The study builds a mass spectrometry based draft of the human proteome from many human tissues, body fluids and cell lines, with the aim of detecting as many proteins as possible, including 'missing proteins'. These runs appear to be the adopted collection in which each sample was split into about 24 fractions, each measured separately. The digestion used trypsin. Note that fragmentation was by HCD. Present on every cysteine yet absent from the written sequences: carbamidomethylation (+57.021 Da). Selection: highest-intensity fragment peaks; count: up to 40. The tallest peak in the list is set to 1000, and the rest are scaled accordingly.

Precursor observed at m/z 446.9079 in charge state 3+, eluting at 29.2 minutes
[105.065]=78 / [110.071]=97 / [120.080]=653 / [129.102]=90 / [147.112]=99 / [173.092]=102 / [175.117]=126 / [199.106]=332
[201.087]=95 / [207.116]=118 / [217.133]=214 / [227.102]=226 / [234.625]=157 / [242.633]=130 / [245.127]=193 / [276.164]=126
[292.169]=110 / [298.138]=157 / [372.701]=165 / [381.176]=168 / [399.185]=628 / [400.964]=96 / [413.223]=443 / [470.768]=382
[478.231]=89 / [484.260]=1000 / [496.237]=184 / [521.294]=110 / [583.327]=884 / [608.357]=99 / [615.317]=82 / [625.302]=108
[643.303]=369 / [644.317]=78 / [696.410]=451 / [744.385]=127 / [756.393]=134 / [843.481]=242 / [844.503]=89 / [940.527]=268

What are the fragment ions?
175.117 (y1 +R) | 276.164 (y2 +T) | 413.223 (y3 +H) | 207.116 (y3²⁺) | 484.260 (y4 +A) | 242.633 (y4²⁺) | 583.327 (y5 +V) | 292.169 (y5²⁺) | 696.410 (y6 +L) | 843.481 (y7 +F) | 940.527 (y8 +P) | 470.768 (y8²⁺) | 521.294 (y9²⁺ +T) | 227.102 (b2 +PE) | 298.138 (b3 +A) | 399.185 (b4 +T) | 496.237 (b5 +P) | 643.303 (b6 +F) | 756.393 (b7 +L) | 381.176 (b4-H2O) | 478.231 (b5-H2O) | 625.302 (b6-H2O) | 199.106 (a2) | 173.092 (internal AT) | 201.087 (internal EA) | 217.133 (internal PF-CO) | 245.127 (internal PF) | 110.071 (imm H) | 120.080 (imm F)

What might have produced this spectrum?
PEATPFLVAHTR
P(correct): 99%

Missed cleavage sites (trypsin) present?
Zero missed sites.